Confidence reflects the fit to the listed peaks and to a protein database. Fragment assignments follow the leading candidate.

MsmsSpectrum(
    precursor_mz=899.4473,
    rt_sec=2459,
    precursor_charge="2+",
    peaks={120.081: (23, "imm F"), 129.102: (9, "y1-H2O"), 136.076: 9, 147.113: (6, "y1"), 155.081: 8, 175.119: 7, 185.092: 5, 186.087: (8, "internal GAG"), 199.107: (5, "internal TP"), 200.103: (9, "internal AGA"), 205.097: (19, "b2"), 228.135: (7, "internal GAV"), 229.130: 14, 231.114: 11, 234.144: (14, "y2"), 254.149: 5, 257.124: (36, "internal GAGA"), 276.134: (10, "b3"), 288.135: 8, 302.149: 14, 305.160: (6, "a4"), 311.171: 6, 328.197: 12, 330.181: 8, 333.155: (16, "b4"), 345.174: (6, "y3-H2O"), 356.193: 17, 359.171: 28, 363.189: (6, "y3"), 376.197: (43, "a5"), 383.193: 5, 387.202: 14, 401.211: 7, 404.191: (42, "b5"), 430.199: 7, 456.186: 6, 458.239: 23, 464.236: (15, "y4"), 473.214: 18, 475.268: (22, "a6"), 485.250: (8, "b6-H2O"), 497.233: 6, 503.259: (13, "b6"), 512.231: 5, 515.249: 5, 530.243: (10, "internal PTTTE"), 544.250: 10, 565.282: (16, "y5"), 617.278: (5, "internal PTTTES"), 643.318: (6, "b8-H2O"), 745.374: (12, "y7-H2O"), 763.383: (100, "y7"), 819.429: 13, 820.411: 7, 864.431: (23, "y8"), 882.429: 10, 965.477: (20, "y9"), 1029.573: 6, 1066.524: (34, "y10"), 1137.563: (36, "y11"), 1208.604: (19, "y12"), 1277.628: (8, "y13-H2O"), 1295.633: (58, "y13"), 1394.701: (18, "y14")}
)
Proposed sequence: FGAGAVSAATTTPTTTESK
How sure: 99%
Theoretical neutral mass: 1796.8792 Da
Precursor mass error: +0.5 ppm
Intensity explained: 70%
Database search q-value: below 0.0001
Measured neutral mass: 1796.880 Da
Residues whose order the peaks leave open: F1-G2, P13-T14

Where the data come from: This sample is of Drosophila melanogaster origin. Protease used: trypsin. Spectra were recorded on Q Exactive using HCD fragmentation.